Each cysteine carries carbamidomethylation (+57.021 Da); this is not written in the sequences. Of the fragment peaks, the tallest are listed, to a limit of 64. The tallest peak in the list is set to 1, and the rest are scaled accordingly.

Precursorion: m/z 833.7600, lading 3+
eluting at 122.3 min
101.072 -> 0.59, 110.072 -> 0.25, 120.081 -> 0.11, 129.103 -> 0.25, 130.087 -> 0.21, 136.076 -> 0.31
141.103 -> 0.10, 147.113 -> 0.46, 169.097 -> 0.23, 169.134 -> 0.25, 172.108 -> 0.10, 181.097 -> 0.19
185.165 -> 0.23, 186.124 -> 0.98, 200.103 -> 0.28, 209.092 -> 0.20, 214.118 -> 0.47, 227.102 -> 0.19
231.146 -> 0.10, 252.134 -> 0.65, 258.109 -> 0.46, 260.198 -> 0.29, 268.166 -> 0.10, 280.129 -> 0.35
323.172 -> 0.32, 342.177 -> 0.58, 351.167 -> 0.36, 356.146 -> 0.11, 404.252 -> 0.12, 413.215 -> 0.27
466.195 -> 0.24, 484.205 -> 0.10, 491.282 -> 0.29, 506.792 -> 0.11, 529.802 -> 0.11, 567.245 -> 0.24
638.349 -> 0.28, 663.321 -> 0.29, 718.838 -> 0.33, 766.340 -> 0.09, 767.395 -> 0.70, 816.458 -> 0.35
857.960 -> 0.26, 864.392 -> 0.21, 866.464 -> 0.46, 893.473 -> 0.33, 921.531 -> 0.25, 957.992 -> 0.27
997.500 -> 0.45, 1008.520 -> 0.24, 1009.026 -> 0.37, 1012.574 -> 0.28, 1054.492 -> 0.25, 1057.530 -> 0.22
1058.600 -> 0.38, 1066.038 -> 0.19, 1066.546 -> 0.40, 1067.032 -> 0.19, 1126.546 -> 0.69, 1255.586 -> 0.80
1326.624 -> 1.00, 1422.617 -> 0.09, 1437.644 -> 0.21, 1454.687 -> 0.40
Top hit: (ac)-ARVHGLRNVQAEEMVEFSSGLK
Confidence: probable, 90%
Alternatives: -
Elemental formula: C107H175N33O34S
Matched intensity: 47%
Protein: ATP synthase F(1) complex subunit alpha, mitochondrial (ATP5F1A, P25705)
Residues: 82-103
Measured neutral mass: 2498.258 Da
Peak labels:
101.072: Imm-Q
110.072: Imm-H
120.081: Imm-F
129.103: y1-H2O
130.087: y1-NH3
147.113: y1
260.198: y2
342.177: int. NVQ
404.252: y4
413.215: int. NVQA
491.282: y5
638.349: y6
718.838: y13-H2O++
767.395: y7
866.464: y8
997.500: y9
1057.530: y19-NH3++
1066.038: y19++
1066.546: y19++ 13C
1126.546: y10
1255.586: y11
1326.624: y12
1437.644: y13-NH3
1454.687: y13

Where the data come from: The sample material stems from Homo sapiens. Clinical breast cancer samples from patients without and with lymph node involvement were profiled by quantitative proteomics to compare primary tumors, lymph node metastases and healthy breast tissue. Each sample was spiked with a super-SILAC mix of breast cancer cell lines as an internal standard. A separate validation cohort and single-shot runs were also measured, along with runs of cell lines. Fragmentation by HCD.